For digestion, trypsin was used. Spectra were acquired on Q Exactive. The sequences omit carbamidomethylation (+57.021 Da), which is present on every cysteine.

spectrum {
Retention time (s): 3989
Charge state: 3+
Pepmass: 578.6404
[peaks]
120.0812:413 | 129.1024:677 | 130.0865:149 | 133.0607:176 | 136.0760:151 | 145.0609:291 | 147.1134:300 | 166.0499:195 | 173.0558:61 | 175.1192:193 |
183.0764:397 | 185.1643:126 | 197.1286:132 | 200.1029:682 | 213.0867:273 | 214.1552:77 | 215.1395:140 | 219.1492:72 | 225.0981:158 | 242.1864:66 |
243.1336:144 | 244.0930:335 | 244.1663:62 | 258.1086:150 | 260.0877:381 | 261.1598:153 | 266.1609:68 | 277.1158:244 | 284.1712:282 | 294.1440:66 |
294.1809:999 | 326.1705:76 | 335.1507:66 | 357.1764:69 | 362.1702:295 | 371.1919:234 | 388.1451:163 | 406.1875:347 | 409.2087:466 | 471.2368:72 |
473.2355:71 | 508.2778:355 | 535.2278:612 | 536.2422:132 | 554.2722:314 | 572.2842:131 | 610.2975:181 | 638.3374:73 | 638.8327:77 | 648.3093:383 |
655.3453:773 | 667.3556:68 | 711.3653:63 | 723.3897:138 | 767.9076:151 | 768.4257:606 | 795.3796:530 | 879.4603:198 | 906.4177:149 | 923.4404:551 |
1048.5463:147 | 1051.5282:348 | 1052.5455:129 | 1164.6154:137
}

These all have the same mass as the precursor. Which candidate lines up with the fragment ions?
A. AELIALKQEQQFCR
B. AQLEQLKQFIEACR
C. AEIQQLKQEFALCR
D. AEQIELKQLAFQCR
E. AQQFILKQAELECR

B - AQLEQLKQFIEACR. Ion types: b and y; matched: 2 for A, 12 for B, 6 for C, 2 for D and 4 for E.

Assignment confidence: 99%
Annotation: 120.08 imm F, 175.12 y1, 183.08 b2-NH3, 200.10 b2, 335.15 y2, 371.19 internal-QLE, 406.19 y3, 535.23 y4, 638.34 y10-NH3^2, 648.31 y5, 711.37 y11^2, 767.91 y12^2, 795.38 y6, 906.42 y7-NH3, 923.44 y7, 1051.53 y8, 1164.62 y9
Another precursor seems to contribute: SGDQLFVDFK, 2+, precursor 578.29. Ions: 145.06 b2, 147.11 y1, 260.09 b3, 294.18 y2, 388.15 b4, 409.21 y3, 508.28 y4, 655.35 y5, 768.43 y6